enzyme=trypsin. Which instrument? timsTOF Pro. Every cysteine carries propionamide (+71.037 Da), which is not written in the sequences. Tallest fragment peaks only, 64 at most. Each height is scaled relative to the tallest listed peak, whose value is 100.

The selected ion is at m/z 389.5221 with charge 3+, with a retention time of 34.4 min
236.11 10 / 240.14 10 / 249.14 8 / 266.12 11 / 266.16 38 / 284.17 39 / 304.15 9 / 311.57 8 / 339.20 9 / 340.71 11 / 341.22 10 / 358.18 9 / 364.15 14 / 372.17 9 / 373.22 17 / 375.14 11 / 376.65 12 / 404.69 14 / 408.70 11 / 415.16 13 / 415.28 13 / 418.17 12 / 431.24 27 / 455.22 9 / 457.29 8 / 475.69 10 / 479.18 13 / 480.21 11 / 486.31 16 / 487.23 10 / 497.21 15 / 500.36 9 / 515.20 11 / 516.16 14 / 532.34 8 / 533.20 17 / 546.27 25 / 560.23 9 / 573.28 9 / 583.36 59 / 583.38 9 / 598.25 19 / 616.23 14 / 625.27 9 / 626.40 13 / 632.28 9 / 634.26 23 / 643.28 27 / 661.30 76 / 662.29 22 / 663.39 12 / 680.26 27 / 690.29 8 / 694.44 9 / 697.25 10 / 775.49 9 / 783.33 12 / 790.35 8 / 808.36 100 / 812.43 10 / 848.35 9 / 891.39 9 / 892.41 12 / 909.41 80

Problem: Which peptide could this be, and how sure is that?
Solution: ASVTFDDFHK [high, 99%]

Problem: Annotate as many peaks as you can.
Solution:
m/z 240.14: b3-H2O+
m/z 266.16: y2-H2O+
m/z 284.17: y2+
m/z 364.15: internal TFD
m/z 404.69: y6++
m/z 431.24: y3+
m/z 479.18: internal TFDD
m/z 546.27: y4+
m/z 643.28: y5-H2O+
m/z 661.30: y5+
m/z 790.35: y6-H2O+
m/z 808.36: y6+
m/z 891.39: y7-H2O+
m/z 909.41: y7+

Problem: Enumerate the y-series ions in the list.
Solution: y2, y3, y4, y5, y6 and y7.

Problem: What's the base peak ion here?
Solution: m/z 808.36 corresponds to y6+, i.e. the last 6 residues (FDDFHK), charge 1+.

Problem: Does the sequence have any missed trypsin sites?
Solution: Missed cleavages: none.

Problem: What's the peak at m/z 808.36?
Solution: mz=808.36; ion=y6+; description=the last 6 residues (FDDFHK), charge 1+